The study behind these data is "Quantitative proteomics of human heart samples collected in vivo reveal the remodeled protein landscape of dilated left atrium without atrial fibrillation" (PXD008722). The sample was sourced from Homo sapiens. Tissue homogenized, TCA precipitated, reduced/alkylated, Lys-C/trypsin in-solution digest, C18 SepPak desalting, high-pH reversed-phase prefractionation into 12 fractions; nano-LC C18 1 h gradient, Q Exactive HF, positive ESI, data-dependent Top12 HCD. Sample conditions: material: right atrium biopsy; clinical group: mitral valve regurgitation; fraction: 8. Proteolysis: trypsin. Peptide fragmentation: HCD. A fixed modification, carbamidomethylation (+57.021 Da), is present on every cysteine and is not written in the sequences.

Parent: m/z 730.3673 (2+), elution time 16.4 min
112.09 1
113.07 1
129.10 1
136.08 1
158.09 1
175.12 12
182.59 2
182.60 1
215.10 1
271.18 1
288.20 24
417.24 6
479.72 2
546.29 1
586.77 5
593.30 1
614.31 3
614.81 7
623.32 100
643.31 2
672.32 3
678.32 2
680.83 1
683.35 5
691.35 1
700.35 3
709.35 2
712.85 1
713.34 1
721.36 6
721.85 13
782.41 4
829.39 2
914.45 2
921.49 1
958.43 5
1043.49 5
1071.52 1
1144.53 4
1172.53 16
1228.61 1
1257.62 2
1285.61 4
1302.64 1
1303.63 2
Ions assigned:
ion	m/z
immonium R-NH3	112.09
immonium Y	136.08
y1-NH3	158.09
y1	175.12
b2	215.10
y2-NH3	271.18
y2	288.20
y3	417.24
y4	546.29
b10(2+)	586.77
y10-H2O(2+)	614.31
y10-NH3(2+)	614.81
y10(2+)	623.32
b11(2+)	643.31
y11-NH3(2+)	672.32
b6	678.32
y11(2+)	680.83
y5	683.35
prec-H2O(2+)	721.36
prec-NH3(2+)	721.85
y6	782.41
b8	914.45
y7-NH3	921.49
b9	1043.49
a10	1144.53
b10	1172.53
y10-NH3	1228.61
a11	1257.62
b11	1285.61
Top hit: VDSGYRVHEELR
Confidence: firm, 99%
Mods: none | Chemical formula: C62H98N20O21 | Intensity explained: 89% | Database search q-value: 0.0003 | Order taken from the database: S3-R6